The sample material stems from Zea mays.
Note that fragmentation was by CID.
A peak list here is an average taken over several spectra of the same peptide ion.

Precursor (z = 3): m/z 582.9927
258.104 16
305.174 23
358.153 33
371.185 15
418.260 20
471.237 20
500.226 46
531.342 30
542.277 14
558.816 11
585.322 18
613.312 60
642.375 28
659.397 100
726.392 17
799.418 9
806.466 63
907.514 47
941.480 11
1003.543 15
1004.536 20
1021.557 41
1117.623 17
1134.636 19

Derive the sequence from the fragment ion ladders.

Precursor (3+) at m/z 582.9927: neutral mass 1745.956 Da.

The y series is read from the C-terminus and starts from water plus a proton (19.018):
y(n) 305.174: +286.156 = a stretch of undetermined residues
y(n) 418.260: +113.086 = L/I
y(n) 531.342: +113.082 = L/I
y(n) 659.397: +128.055 = Q
y(n) 806.466: +147.069 = F
y(n) 907.514: +101.048 = T
y(n) 1021.557: +114.043 = N
y(n) 1134.636: +113.079 = L/I
From the last y ion up to MH+: 612.33 = a stretch of undetermined residues

Reading from the N-terminal end, the b series starts at a proton (1.007):
b(n) 258.104: +257.097 = a gap consistent with A + W, or E + Q
b(n) 371.185: +113.081 = L/I
b(n) 500.226: +129.041 = E
b(n) 613.312: +113.086 = L/I
b(n) 726.392: +113.080 = L/I
b(n) 941.480: +215.088 = a gap consistent with N + T, or Q + S

Result: [257.097]LELLNTFQLL[286.156], incomplete where a mass is shown. L is written for L/I.

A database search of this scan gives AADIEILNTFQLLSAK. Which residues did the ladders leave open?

257.097 Da is AAD, whose residues add up to 257.101.
286.156 Da is SAK, whose residues add up to 286.164.
Total: 1745.956 Da calculated, 1745.956 Da from the precursor.

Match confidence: almost certain
Marked peaks: 305.174 -> y3+, 418.260 -> y4+, 531.342 -> y5+, 659.397 -> y6+, 806.466 -> y7+, 907.514 -> y8+, 1021.557 -> y9+, 1134.636 -> y10+, 258.104 -> b3+, 371.185 -> b4+, 500.226 -> b5+, 613.312 -> b6+, 726.392 -> b7+, 941.480 -> b9+, 642.375 -> y6-NH3+, 1003.543 -> y9-H2O+, 1004.536 -> y9-NH3+, 1117.623 -> y10-NH3+, 558.816 -> y10-H2O++, 585.322 -> a6+, 358.153 -> int(DIE), 471.237 -> int(DIEI)